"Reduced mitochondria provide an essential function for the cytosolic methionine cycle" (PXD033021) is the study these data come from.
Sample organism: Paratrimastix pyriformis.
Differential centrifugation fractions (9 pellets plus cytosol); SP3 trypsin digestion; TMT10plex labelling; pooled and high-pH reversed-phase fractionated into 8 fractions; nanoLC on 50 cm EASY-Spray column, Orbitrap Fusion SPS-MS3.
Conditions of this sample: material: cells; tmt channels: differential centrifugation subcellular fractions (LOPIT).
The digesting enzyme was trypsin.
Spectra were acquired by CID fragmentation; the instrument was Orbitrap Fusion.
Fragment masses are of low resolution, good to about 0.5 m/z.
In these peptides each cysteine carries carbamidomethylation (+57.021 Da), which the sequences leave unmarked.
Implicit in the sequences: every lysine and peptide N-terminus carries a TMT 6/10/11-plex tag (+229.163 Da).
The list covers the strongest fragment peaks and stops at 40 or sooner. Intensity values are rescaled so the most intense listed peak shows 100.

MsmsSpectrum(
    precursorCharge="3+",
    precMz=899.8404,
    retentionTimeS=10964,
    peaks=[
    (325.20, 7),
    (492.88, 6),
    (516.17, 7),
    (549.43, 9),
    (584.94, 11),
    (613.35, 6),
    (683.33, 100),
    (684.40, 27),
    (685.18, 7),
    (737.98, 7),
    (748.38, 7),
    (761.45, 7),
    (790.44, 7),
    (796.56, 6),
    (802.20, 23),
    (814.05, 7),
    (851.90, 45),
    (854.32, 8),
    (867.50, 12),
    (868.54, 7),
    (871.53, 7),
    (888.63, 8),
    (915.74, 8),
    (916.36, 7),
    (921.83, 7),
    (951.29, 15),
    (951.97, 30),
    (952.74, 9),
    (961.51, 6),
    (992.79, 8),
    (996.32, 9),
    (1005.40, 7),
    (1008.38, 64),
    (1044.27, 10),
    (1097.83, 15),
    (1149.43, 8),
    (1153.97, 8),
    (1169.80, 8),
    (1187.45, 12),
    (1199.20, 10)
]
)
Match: TEAGVALLLADGDFVEALPALVQR
Conf.: 90%
Other contenders: none in contention
Mods: only the fixed ones
Molecular formula: C119[13C]4H202N29[15N]O37
Mass error: +1.6 ppm
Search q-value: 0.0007
From protein: ARM repeat N-terminal plant domain-containing protein (PAPYR_142, A0ABQ8UVK8)
Residues: 227-250
Protein's organism: Paratrimastix pyriformis
Precursor neutral mass: 2696.499 Da
Peak assignments: {"683.33": "y6", "1008.38": "b18²⁺", "851.90": "b15²⁺", "951.97": "b17²⁺", "684.40": "y6 isotope", "802.20": "b14²⁺", "1097.83": "b9", "867.50": "y8", "584.94": "b10²⁺", "549.43": "b9²⁺", "996.32": "y9", "915.74": "b16²⁺", "871.53": "b7", "868.54": "y8 isotope", "961.51": "y18-H2O²⁺", "796.56": "y7"}